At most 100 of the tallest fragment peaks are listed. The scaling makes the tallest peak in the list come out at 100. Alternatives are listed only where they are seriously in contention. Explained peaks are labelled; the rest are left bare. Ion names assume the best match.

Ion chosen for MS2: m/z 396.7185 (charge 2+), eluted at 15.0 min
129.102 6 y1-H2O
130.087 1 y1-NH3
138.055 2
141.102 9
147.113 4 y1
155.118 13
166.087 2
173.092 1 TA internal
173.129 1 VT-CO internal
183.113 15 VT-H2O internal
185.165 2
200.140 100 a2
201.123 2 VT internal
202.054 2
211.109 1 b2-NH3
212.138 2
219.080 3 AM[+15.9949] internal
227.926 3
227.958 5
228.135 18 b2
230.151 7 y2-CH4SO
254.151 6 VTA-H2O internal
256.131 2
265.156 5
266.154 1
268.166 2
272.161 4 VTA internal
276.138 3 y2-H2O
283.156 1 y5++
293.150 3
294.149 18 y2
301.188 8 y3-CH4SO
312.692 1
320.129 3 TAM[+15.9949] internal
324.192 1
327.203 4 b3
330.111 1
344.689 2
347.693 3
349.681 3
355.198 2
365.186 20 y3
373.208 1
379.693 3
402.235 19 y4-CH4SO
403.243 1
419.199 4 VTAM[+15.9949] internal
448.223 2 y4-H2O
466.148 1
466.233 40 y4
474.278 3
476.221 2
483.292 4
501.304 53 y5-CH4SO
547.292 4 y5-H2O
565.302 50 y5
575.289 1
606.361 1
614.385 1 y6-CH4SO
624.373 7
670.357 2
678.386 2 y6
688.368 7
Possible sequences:
1. NIVTAM[+15.9949]K, probability 99%
PTMs: oxidation on M6
Theoretical neutral mass: 791.4211 Da
Backbone bonds with an ion: 6 of 6
Precursor neutral mass: 791.422 Da
Order taken from the database: none

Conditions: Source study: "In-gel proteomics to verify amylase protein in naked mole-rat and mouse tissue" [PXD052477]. Organisms in this study: Mus musculus and Heterocephalus glaber. Conditions of this sample: extract: in-gel tryptic digest. Cleavage enzyme: trypsin. Instrument = Orbitrap Exploris 480; fragmentation = HCD.